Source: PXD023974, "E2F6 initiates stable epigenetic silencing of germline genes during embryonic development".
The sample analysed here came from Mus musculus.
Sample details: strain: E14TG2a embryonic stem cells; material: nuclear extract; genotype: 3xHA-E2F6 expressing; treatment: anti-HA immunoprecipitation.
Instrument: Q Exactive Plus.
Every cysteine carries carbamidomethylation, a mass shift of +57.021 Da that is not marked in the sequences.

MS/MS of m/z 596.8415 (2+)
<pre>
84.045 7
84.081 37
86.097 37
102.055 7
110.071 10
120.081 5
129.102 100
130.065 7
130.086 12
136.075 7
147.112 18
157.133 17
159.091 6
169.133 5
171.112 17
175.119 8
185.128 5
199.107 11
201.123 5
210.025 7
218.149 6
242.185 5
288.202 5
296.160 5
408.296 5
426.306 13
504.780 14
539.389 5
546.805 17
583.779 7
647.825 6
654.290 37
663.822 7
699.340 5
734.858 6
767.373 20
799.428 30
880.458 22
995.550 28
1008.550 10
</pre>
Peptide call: ALKLLPCSYK (0.99)
PTMs: only the fixed ones
Chemical formula: C55H93N13O14S
Theoretical neutral mass: 1191.6686 Da
Explained intensity: 62%
Cleavages seen: 5 of 9
Measured neutral mass: 1191.668 Da
Stretches of unproven order: A1-L2, P6-Y9
What each peak is: 129.102 (y1-H2O), 84.081 (K-NH3 immonium), 654.290 (y5), 86.097 (L/I immonium), 880.458 (y7), 767.373 (y6), 147.112 (y1), 157.133 (a2), 504.780 (y8²⁺), 426.306 (b4), 130.086 (y1-NH3), 1008.550 (y8), 136.075 (Y immonium), 185.128 (b2), 408.296 (b4-H2O), 539.389 (b5)